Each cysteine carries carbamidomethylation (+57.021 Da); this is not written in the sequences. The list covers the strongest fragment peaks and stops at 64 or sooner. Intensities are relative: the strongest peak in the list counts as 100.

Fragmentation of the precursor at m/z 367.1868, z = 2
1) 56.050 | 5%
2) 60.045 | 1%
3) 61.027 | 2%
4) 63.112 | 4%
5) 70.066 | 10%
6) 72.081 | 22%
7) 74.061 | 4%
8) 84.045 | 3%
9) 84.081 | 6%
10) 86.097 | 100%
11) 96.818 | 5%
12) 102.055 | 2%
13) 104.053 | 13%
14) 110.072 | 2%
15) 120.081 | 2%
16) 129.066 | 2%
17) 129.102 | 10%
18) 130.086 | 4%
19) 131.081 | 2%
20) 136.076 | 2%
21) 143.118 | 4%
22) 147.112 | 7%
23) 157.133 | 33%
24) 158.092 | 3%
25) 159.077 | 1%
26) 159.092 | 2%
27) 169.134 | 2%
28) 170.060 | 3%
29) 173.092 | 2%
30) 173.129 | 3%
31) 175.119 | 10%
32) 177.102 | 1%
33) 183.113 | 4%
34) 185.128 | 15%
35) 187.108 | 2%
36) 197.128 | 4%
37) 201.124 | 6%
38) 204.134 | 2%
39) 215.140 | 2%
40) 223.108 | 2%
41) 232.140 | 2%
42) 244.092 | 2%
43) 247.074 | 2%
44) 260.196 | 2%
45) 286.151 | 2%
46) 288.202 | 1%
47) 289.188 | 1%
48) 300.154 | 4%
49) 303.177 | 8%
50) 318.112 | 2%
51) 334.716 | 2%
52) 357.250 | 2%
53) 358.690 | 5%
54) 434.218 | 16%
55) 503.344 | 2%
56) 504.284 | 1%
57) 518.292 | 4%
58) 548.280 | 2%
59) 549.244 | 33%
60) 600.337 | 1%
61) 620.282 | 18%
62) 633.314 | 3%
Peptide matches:
1) LADMAGR | secure, 99%
Modifications: none
Monoisotopic mass: 732.3589 Da
Intensity explained: 62%
Backbone bonds with an ion: 6 of 6
Precursor neutral mass: 732.359 Da
Order not shown by the fragments: none
Peak identities:
  86.097 imm. L/I
  549.244 y5
  157.133 a2
  620.282 y6
  434.218 y4
  185.128 b2
  104.053 imm. M
  175.119 y1
  303.177 y3
  300.154 b3
  158.092 y1-NH3
  232.140 y2
  286.151 y3-NH3
  318.112 int. ADM
  129.066 int. AG
  247.074 int. DM

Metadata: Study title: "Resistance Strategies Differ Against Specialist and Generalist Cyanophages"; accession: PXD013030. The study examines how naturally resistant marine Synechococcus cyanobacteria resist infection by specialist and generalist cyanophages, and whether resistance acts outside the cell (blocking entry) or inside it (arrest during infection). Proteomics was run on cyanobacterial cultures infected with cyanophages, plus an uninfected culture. The sample: organism: Synechococcus; treatment: cyanophage infection. The proteins were cleaved with trypsin. Instrument and fragmentation method: Q Exactive, HCD.